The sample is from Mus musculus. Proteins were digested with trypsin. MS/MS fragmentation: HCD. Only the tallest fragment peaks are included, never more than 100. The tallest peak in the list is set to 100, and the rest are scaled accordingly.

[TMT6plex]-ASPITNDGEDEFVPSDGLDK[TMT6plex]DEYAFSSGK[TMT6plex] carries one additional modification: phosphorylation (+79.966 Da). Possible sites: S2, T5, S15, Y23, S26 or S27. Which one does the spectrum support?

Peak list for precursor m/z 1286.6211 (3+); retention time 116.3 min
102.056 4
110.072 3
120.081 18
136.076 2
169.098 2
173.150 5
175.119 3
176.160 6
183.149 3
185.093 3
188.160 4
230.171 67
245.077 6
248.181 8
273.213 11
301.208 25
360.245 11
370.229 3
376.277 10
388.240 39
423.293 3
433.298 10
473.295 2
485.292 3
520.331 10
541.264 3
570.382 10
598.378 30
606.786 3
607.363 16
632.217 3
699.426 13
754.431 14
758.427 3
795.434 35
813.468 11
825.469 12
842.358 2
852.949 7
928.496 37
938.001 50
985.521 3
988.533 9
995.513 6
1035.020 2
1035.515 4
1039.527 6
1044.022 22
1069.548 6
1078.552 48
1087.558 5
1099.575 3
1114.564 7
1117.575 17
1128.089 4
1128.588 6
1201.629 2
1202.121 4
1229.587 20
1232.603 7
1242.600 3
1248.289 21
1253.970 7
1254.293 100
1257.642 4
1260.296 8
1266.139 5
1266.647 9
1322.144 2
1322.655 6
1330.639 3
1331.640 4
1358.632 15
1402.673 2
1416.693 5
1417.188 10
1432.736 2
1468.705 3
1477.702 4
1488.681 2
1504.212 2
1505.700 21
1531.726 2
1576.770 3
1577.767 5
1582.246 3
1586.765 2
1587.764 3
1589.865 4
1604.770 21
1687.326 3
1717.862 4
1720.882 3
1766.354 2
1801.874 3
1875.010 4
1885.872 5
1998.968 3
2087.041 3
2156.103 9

The peptide is [TMT6plex]-ASPITNDGEDEFVPS[Phospho]DGLDK[TMT6plex]DEYAFSSGK[TMT6plex]; the site is S15. It is S15, and not Y23, that fits y10++ at 795.434, y13++ at 938.001 and y8 at 1117.575. S15 accounts for b7 at 928.496, b12 at 1505.700 and b13 at 1604.770, which T5 cannot do. The ion evidence from y10++ at 795.434, y13++ at 938.001 and y8 at 1117.575 matches a modified S15 and not a modification on S26.

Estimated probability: 0.99
Labelled peaks: y1 at 376.28; y2 at 433.30; y3 at 520.33; y4 at 607.36; y5 at 754.43; y6 at 825.47; y7 at 988.53; y8 at 1117.58; y9 at 1232.60; y10 at 1589.87; y10++ at 795.43; y11++ at 852.95; y13 at 1875.01; y13++ at 938.00; y14++ at 995.51; b1 at 301.21; b2 at 388.24; b3 at 485.29; b4 at 598.38; b5 at 699.43; b6 at 813.47; b7 at 928.50; b8 at 985.52; b9 at 1114.56; b10 at 1229.59; b11 at 1358.63; b12 at 1505.70; b13 at 1604.77; y8-H2O at 1099.58; y16-H3PO4 at 2156.10; y16-H3PO4++ at 1078.55; y17-H3PO4++ at 1128.09; y18-H3PO4++ at 1201.63; y19-H3PO4++ at 1266.14; y22-H3PO4++ at 1416.69; b2-H2O at 370.23; b12-NH3 at 1488.68; b13-H2O at 1586.77; b16-H3PO4 at 1885.87; b21-H3PO4++ at 1322.14; a1 at 273.21; a2 at 360.25; a4 at 570.38; a11 at 1330.64; a12 at 1477.70; a13 at 1576.77; internal-SP at 185.09; internal-ED at 245.08; internal-DK[TMT6plex] at 473.30; internal-PITND at 541.26; imm(E) at 102.06; imm(F) at 120.08; imm(Y) at 136.08; whole tag at 230.17; y17-H3PO4++ isotope at 1128.59; y18-H3PO4++ isotope at 1202.12; y19-H3PO4++ isotope at 1266.65; b21-H3PO4++ isotope at 1322.66; a11 isotope at 1331.64; y22-H3PO4++ isotope at 1417.19; a13 isotope at 1577.77; b13-H2O isotope at 1587.76